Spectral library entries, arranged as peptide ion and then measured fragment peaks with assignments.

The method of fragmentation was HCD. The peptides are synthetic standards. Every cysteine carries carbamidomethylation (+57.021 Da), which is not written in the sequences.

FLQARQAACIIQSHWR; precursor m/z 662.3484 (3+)
(110.071,3438) H immonium,
(112.087,915) R-NH3 immonium,
(115.086,809),
(120.081,9014) F immonium,
(129.103,10000),
(130.087,2112),
(133.044,2048) C(cam) immonium,
(136.076,3508),
(140.071,980),
(141.102,855),
(147.113,2976),
(155.081,922),
(159.092,1417) W immonium,
(169.097,1208),
(173.128,823),
(175.119,5557) y1,
(183.150,1416),
(197.129,1090),
(201.123,1148),
(226.120,1545),
(233.165,2074) a2,
(240.134,923),
(242.150,844) int LQ,
(244.165,1068),
(246.128,1675) int CI-CO,
(249.160,1147),
(261.160,875) b2,
(274.122,951) int CI,
(361.198,1008) y2,
(575.317,1357),
(585.286,2147) y4,
(644.355,867),
(713.348,3022) y5,
(826.434,2325) y6,
(862.949,1528) y14++,
(886.486,1439) b8,
(955.513,1193),
(1018.518,967) a9,
(1046.518,1262) b9,
(1131.608,1436)
Confidence: confident, 99%

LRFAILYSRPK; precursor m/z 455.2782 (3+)
(109.076,313),
(120.081,363) F immonium,
(136.076,3557) Y immonium,
(147.056,588),
(227.114,442),
(230.655,995),
(244.140,399) int SR,
(244.165,464) y2,
(244.653,280) b4++,
(249.160,522),
(253.166,451) b2-NH3,
(270.192,429) b2,
(287.197,1097),
(325.685,975) y5++,
(359.204,1895),
(382.225,379) y6++,
(400.271,393) y3,
(407.204,1158) int YSR,
(417.261,672) b3,
(460.304,1266) a4,
(462.266,398),
(470.273,378) y4-NH3,
(487.299,6025) y4,
(488.299,8047) b4,
(520.288,347) int LYSR,
(522.267,1135),
(573.388,3726) a5,
(600.333,622),
(600.842,542) b10-NH3++,
(601.382,9365) b5,
(618.367,342),
(632.352,434) y5-H2O,
(633.338,728) y5-NH3,
(635.351,386),
(642.322,296),
(650.362,10000) y5,
(686.472,1024) a6,
(714.466,2371) b6,
(763.446,2659) y6,
(841.478,314)
Confidence: confident, 99%